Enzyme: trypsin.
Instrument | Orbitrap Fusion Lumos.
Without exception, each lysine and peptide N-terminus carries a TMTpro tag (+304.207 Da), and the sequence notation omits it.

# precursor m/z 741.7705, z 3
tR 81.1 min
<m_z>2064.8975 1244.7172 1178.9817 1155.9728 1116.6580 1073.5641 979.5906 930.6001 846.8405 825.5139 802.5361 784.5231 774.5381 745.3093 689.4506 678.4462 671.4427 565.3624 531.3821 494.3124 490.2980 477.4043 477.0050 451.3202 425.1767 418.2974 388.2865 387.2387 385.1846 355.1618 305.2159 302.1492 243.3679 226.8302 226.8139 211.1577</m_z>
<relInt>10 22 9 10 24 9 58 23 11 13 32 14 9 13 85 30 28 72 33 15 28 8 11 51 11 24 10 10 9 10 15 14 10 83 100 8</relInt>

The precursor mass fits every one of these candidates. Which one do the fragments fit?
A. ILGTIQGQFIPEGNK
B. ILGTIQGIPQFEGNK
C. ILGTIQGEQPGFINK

Answer: C (ILGTIQGEQPGFINK). The b and y ions that match come to 7 for A, 7 for B and 13 for C.

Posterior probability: 99%
Labelled peaks:
- 689.4506: b_4
- 565.3624: y_2
- 979.5906: y_6
- 451.3202: y_1
- 531.3821: b_2
- 802.5361: b_5
- 678.4462: y_3
- 490.2980: y_6²⁺
- 671.4427: b_4-H2O
- 418.2974: b_1
- 1116.6580: b_8
- 930.6001: b_6
- 1244.7172: b_9
- 305.2159: cleaved tag
- 302.1492: internal PGF
- 784.5231: b_5-H2O
- 825.5139: y_4
- 355.1618: internal EQP
- 774.5381: a_5